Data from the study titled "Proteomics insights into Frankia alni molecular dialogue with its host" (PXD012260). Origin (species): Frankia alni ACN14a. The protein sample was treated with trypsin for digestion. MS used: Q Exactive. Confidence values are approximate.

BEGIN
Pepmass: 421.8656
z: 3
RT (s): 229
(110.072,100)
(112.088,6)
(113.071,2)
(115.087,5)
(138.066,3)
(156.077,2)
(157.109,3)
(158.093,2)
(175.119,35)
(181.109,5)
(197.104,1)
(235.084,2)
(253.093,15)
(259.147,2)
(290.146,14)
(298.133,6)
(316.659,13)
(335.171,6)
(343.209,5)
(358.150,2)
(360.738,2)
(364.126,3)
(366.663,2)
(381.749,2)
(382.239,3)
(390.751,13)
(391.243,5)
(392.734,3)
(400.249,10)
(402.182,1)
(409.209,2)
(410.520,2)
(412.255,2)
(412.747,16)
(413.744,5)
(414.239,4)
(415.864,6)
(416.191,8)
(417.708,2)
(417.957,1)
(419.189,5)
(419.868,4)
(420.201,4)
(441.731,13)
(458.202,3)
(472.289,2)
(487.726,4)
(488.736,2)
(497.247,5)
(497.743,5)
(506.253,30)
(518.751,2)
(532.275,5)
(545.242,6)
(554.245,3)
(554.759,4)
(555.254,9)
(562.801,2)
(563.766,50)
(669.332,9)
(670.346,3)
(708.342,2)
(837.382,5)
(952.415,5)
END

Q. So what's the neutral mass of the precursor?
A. The m/z less the proton mass (1.00728), all multiplied by 3, is 1262.575 Da.

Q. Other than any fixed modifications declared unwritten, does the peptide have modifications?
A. No, none.

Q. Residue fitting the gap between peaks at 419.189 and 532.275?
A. The spacing of 113.086 matches leucine or isoleucine (L/I), whose residue mass is 113.084.

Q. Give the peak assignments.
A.
* 110.072 = H immonium
* 563.766 = y9 2+
* 175.119 = y1
* 506.253 = y8 2+
* 253.093 = b2
* 290.146 = y2
* 441.731 = y7 2+
* 669.332 = y5
* 555.254 = y9-NH3 2+
* 416.191 = p-NH3 3+
* 298.133 = b5 2+
* 415.864 = p-H2O 3+
* 335.171 = y5 2+
* 545.242 = b9 2+
* 112.088 = R-NH3 immonium
* 497.743 = y8-NH3 2+
* 532.275 = y4
* 497.247 = y8-H2O 2+
* 419.189 = y3
* 554.759 = y9-H2O 2+
* 487.726 = b8 2+
* 157.109 = y1-H2O
* 364.126 = b3-H2O
* 458.202 = int DEGR
* 158.093 = y1-NH3
* 366.663 = b6 2+
* 358.150 = b6-NH3 2+
* 235.084 = b2-H2O

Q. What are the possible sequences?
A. HDEGRHLEDR
How sure: 0.99

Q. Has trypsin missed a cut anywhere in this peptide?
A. 1 missed, following R5.

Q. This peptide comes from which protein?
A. DSBA-like thioredoxin domain-containing protein (FRAAL2315, Q0RNC5), residues 104 to 113.

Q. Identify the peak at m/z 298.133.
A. The peak at m/z 298.133 is b5 2+: the first 5 residues (HDEGR), charge 2+.

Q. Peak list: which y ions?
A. y1, y2, y3, y4, y5, y7, y8 and y9.